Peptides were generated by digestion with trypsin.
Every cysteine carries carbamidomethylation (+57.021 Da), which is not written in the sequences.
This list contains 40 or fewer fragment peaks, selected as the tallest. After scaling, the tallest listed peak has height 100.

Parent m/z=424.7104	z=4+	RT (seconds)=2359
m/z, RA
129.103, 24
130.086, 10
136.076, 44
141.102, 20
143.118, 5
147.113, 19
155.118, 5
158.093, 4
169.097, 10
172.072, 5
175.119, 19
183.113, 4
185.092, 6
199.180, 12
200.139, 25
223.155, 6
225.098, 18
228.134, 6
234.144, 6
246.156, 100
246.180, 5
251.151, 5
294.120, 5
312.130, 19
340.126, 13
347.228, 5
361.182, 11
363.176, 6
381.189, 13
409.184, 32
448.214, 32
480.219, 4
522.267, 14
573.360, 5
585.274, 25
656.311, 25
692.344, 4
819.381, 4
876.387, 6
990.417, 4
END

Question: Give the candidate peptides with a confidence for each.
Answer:
1. APSSHIINGYAHSN[Deamidated]AR | 99%

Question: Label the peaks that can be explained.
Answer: 136.076 is Y immonium; 141.102 is a2; 158.093 is y1-NH3; 169.097 is b2; 172.072 is int NG; 175.119 is y1; 185.092 is int PS; 223.155 is int HI-CO; 225.098 is int SH; 228.134 is a3; 246.156 is y2; 251.151 is int HI; 294.120 is int SSH-H2O; 312.130 is int SSH; 340.126 is int HSN[Deamidated]; 361.182 is y3; 409.184 is int PSSH; 448.214 is y4; 480.219 is b5; 522.267 is int PSSHI; 585.274 is y5; 656.311 is y6; 819.381 is y7; 876.387 is y8

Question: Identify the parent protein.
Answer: Elongation factor Ts (tsf, P55975, Helicobacter pylori), residues 148 to 163.

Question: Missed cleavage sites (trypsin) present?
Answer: There are none.

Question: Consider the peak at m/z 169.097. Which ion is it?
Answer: You are looking at b2 at m/z 169.097, which corresponds to the first 2 residues (AP), charge 1+.

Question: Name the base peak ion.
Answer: The peak at m/z 246.156 is the ion y2, which here means the last 2 residues (AR), charge 1+.